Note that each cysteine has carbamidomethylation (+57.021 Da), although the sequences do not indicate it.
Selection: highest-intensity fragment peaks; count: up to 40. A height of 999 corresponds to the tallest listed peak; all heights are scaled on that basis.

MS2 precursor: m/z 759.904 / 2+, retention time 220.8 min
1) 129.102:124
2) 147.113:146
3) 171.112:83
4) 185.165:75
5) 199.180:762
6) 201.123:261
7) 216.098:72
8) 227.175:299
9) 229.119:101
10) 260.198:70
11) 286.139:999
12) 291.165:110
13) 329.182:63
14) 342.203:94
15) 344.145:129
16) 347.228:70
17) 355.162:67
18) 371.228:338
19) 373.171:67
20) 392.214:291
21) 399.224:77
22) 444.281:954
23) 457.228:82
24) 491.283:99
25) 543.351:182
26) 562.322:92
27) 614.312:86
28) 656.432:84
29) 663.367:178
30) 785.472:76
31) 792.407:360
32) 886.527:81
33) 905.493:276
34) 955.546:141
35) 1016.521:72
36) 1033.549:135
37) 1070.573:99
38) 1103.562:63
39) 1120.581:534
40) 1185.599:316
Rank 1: LGDISQIETAVTGSK (confidence 99%)
Modified residues: none | Molecular formula: C64H111N17O25 | Monoisotopic mass: 1517.7937 Da | Source protein: DEK-C domain-containing protein (TRIADDRAFT_57904, B3S228) | Order not shown by the fragments: L1-G2, G13-S14
Peak identities: y1-H2O = 129.10, y1 = 147.11, b2 = 171.11, int. IS = 201.12, int. SQ = 216.10, int. DI = 229.12, b3 = 286.14, y3 = 291.17, int. ISQ = 329.18, a4 = 371.23, int. GDIS = 373.17, y4 = 392.21, b4 = 399.22, y5 = 491.28, y6 = 562.32, b6 = 614.31, y7 = 663.37, y8 = 792.41, y9 = 905.49, y10-NH3 = 1016.52, y10 = 1033.55, y11-NH3 = 1103.56, y11 = 1120.58

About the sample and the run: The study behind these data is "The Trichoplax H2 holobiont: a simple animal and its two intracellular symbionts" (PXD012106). Sample from Trichoplax sp. H2. The digestion used trypsin. Instrument: Q Exactive (fragmentation by HCD).